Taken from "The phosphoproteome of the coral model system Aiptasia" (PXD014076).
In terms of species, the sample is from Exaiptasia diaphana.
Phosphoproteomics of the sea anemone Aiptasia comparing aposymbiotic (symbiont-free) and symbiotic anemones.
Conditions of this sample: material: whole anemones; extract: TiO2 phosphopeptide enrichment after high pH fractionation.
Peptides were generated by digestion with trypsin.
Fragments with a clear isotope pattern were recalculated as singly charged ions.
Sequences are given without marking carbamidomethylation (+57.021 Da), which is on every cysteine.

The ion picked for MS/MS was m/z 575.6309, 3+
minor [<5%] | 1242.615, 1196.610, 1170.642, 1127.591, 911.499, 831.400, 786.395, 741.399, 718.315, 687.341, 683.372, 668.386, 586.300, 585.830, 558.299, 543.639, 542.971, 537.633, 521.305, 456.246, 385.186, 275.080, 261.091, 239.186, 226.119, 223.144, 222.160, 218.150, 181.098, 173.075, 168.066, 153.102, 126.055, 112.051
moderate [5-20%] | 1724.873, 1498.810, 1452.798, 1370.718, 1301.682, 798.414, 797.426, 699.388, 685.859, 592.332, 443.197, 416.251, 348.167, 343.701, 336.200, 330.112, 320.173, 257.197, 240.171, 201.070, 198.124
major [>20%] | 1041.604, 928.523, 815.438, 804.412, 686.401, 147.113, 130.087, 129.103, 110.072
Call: KKS(ph)MELLENRPTAK (secure, 99%)
Monoisotopic mass: 1723.8692 Da
Error: +1.0 ppm
Share of listed intensity explained: 68%
Assigned peaks: 147.113 y1, 218.150 y2, 416.251 y4, 686.401 y6, 343.701 y6(2+), 815.438 y7, 928.523 y8, 1041.604 y9, 521.305 y9(2+), 1170.642 y10, 585.830 y10(2+), 1301.682 y11, 257.197 b2, 129.103 b2(2+), 130.087 y1-NH3, 668.386 y6-H2O, 797.426 y7-H2O, 798.414 y7-NH3, 911.499 y8-NH3, 456.246 y8-NH3(2+), 1370.718 y12-H3PO4, 685.859 y12-H3PO4(2+), 1498.810 y13-H3PO4, 239.186 b2-H2O, 240.171 b2-NH3, 586.300 b5-H3PO4, 699.388 b6-H3PO4, 542.971 parent-H3PO4(3+), 1724.873 parent, 261.091 ME internal